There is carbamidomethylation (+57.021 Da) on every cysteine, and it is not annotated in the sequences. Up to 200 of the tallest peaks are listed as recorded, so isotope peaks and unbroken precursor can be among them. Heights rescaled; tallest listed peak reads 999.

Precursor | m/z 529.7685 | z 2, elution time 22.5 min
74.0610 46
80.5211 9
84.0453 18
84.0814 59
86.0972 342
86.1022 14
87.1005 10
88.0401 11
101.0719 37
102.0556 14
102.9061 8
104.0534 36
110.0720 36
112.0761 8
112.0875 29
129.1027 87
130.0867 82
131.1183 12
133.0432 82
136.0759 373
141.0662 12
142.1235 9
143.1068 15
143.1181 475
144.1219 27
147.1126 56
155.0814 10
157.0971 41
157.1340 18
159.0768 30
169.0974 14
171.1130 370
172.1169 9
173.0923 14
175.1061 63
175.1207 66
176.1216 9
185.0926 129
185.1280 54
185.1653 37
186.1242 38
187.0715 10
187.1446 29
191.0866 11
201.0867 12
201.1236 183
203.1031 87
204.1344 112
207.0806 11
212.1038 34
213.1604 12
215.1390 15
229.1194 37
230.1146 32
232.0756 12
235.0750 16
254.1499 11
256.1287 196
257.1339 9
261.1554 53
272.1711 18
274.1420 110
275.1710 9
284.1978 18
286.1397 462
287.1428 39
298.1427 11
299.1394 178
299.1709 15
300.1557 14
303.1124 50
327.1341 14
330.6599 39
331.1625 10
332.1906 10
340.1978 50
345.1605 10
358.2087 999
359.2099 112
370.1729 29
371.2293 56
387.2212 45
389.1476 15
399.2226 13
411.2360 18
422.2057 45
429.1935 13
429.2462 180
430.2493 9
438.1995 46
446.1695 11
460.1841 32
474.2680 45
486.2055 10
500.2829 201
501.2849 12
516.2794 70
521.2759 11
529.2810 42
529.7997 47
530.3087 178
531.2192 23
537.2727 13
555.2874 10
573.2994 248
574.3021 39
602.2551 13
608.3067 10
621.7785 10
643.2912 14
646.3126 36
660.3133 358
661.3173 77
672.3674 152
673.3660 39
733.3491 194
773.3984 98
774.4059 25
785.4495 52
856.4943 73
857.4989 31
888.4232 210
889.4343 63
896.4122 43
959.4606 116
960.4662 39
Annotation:
358.2087,y4+
143.1181,a2+
286.1397,b3+
171.1130,b2+
660.3133,y7+
86.0972,imm. L/I
888.4232,y9+
500.2829,y6+
201.1236,DL-CO internal
429.2462,y5+
959.4606,y10+
204.1344,y2+
359.2099,y4+ M+1
773.3984,y8+
129.1027,y1-H2O+
130.0867,y1-NH3+
133.0432,imm. C(cam)
661.3173,y7+ M+1
889.4343,y9+ M+1
84.0814,imm. K-NH3
147.1126,y1+
371.2293,a4+
261.1554,y3+
340.1978,y4-H2O+
303.1124,CAA internal
287.1428,b3+ M+1
330.6599,y7++
960.4662,y10+ M+1
186.1242,y2-H2O+
229.1194,DL internal
212.1038,PGG internal
460.1841,ADLC internal
159.0768,AD-CO internal
144.1219,a2+ M+1
774.4059,y8+ M+1
389.1476,DLC internal
300.1557,ADL internal
643.2912,y7-NH3+
169.0974,AP internal
399.2226,b4+
232.0756,CA internal
501.2849,y6+ M+1
88.0401,imm. D
345.1605,LCA internal
87.1005,imm. L/I M+1
331.1625,y7++ M+1
155.0814,PG internal
187.0715,AD internal
172.1169,b2+ M+1
430.2493,y5+ M+1
Top candidate: VADLCAAPGGK (prob. 99%)
Molecular formula: C44H75N13O15S | Theoretical neutral mass: 1057.5226 Da | Precursor mass error: -0.2 ppm | Bonds covered: 10 of 10 | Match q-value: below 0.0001 | Protein: Fmu (Sun) domain protein (Pden_2720, A1B5L0) | Measured neutral mass: 1057.522 Da
Further peaks fit a co-eluting peptide: TTALVGPSGAGK, 2+, precursor 529.80. Ions: b2+ 203.1031, b3+ 274.1420, y3+ 275.1710, y4+ 332.1906, b4+ 387.2212, y6+ 516.2794, y7+ 573.2994, y8+ 672.3674, y9+ 785.4495, y10+ 856.4943

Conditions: Species: Paracoccus denitrificans PD1222. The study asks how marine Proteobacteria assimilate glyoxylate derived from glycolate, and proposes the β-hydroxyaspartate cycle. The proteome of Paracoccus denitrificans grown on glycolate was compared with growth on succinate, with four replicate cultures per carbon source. Sample conditions: strain: PD1222; material: cells; time: mid-exponential phase; extract: SDS lysate, tryptic peptides (SP3). The protease used was trypsin. Acquired on Q Exactive.